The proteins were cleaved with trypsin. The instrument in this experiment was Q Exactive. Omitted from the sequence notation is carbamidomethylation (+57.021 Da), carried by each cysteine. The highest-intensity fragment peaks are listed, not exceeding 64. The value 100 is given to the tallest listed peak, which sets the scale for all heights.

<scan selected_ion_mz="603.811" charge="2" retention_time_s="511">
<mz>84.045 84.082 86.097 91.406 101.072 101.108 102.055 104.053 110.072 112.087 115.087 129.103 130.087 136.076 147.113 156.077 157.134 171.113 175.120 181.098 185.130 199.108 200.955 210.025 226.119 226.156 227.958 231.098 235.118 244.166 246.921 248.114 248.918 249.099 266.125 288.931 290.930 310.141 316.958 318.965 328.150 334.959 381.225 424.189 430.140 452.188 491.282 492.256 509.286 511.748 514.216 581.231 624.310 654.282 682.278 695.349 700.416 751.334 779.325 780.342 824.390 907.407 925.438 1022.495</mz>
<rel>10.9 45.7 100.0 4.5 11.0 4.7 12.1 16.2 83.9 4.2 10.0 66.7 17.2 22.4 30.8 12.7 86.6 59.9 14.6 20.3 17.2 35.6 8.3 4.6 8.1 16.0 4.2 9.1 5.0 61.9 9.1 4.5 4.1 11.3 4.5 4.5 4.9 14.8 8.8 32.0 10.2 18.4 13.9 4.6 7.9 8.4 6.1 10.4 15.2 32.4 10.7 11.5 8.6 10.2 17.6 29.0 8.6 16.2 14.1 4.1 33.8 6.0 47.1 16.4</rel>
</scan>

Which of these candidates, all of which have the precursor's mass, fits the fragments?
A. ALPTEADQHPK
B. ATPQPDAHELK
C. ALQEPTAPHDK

(A)
Per candidate, the matched b and y ions number 11 for A, 1 for B and 4 for C.

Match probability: 0.99
Peak labels: 147.113 = y1+, 244.166 = y2+, 381.225 = y3+, 509.286 = y4+, 624.310 = y5+, 695.349 = y6+, 824.390 = y7+, 925.438 = y8+, 1022.495 = y9+, 511.748 = y9++, 185.130 = b2+, 129.103 = y1-H2O+, 130.087 = y1-NH3+, 226.156 = y2-H2O+, 492.256 = y4-NH3+, 157.134 = a2+, 171.113 = int PT-CO, 181.098 = int PT-H2O, 199.108 = int PT, 231.098 = int TE, 235.118 = int HP, 266.125 = int QH, 310.141 = int PTE-H2O, 328.150 = int PTE, 452.188 = int ADQH, 514.216 = int PTEAD, 84.045 = immonium E-H2O, 84.082 = immonium K-NH3, 86.097 = immonium L/I, 101.072 = immonium Q, 101.108 = immonium K, 102.055 = immonium E, 110.072 = immonium H